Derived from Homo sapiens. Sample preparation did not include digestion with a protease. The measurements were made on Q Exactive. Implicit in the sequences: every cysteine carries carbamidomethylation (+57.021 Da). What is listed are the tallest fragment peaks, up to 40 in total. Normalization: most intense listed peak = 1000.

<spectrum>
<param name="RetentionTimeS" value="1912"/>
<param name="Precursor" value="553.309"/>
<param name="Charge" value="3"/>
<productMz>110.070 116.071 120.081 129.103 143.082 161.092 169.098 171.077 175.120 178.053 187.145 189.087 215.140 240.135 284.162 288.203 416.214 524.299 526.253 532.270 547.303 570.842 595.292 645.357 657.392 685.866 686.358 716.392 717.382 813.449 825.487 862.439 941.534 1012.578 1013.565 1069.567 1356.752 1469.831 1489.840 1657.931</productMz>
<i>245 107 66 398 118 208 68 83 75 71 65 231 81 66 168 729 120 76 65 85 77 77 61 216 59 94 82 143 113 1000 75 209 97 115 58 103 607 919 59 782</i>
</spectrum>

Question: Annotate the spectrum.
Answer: 175.12 -> y(1), 288.20 -> y(2), 532.27 -> y(4), 645.36 -> y(5), 716.39 -> y(6), 813.45 -> y(7), 941.53 -> y(8), 1012.58 -> y(9), 570.84 -> y(10) 2+, 1356.75 -> y(12), 1469.83 -> y(13), 524.30 -> y(14) 3+, 189.09 -> b(2), 717.38 -> b(7), 1013.57 -> b(10), 685.87 -> b(13) 2+, 171.08 -> b(2)-H2O, 284.16 -> b(3)-H2O, 161.09 -> a(2), 547.30 -> parent-H2O 3+, 169.10 -> internal PA, 187.15 -> internal TL-CO, 215.14 -> internal TL, 416.21 -> internal SEKA, 526.25 -> internal PALED

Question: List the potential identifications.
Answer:
#1 STLSEKAKPALEDLR: 0.99